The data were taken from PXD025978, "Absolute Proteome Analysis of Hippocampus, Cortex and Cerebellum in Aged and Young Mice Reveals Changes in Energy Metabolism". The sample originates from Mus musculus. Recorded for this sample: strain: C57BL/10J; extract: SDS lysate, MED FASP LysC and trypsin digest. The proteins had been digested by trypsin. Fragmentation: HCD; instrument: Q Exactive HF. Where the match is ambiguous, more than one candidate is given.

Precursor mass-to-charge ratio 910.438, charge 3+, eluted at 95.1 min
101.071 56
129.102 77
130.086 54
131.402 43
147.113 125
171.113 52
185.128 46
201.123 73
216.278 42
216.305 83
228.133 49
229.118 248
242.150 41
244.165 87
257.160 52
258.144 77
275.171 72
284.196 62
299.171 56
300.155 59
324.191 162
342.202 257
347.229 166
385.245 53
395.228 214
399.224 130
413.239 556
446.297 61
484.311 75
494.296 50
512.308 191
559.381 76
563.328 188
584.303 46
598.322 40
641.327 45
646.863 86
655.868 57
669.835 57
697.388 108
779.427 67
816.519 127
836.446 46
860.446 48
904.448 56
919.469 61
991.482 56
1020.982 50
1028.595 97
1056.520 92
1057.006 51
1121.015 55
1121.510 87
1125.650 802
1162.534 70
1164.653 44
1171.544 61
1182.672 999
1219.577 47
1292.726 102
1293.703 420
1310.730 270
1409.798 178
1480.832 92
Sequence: [Acetyl]-MNFLRGVMGGQSAGPQHTEAETIQK 0.90
Calculated monoisotopic mass: 2728.3061 Da
Matched intensity: 16%
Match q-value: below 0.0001
Protein: General vesicular transport factor p115 (Uso1, Q9Z1Z0)
Protein's organism: Mus musculus
Precursor neutral mass: 2728.292 Da
Fragment assignments: [(147.113, "y1 +K"), (275.171, "y2 +Q"), (919.469, "y8"), (1056.520, "y9 +H"), (641.327, "y11++ +PQ"), (669.835, "y12++ +G"), (860.446, "b7"), (991.482, "b8 +M"), (1020.982, "b19++"), (1121.015, "b21++ +AE"), (1171.544, "b22++ +T"), (129.102, "y1-H2O"), (130.086, "y1-NH3"), (257.160, "y2-H2O"), (258.144, "y2-NH3"), (1162.534, "b22-H2O++"), (1219.577, "b23-NH3++"), (904.448, "parent-H2O+++"), (101.071, "immonium Q"), (1121.510, "b21++ iso1")]